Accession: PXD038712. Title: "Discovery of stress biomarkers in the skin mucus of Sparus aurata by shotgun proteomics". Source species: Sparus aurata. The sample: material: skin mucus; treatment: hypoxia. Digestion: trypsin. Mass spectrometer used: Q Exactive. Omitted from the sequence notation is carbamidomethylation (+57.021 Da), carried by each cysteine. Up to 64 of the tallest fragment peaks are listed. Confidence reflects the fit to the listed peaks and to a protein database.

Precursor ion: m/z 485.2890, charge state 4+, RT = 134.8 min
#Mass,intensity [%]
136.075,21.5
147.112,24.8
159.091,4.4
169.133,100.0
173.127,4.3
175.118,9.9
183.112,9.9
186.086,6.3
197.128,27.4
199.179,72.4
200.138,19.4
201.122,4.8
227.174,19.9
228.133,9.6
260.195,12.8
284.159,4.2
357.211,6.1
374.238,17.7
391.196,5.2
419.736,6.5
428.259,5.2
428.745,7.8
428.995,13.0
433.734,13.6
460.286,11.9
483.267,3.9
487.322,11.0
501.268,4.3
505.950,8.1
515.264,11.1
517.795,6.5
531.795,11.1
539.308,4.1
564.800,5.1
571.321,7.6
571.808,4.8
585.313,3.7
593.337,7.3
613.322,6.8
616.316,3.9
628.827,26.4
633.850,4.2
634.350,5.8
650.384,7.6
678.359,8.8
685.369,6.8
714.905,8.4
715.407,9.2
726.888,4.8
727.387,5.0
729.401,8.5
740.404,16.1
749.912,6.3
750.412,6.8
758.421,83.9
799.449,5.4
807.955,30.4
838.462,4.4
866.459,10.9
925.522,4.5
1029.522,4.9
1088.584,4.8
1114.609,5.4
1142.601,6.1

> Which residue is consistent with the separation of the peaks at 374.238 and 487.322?
The observed gap, 113.084, agrees with the residue mass of leucine or isoleucine (L/I), 113.084.

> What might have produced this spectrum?
ILPVSAIRPGFHYINLK - almost certain

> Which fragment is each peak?
136.075 immonium Y; 147.112 y(1); 169.133 int. PV-CO; 197.128 int. PV; 199.179 a(2); 200.138 int. IN-CO; 227.174 b(2); 228.133 int. IN; 260.195 y(2); 284.159 int. PVS; 357.211 y(3)-NH3; 374.238 y(3); 391.196 int. YIN; 428.259 int. SAIR; 428.745 y(15)^4; 428.995 y(15)^4 13C; 487.322 y(4); 505.950 y(13)^3; 571.321 y(15)^3; 650.384 y(5); 714.905 y(12)^2; 715.407 y(12)^2 13C; 749.912 y(13)-NH3^2; 750.412 y(13)-NH3^2 13C; 758.421 y(13)^2; 799.449 y(14)-NH3^2; 807.955 y(14)^2; 1088.584 y(9)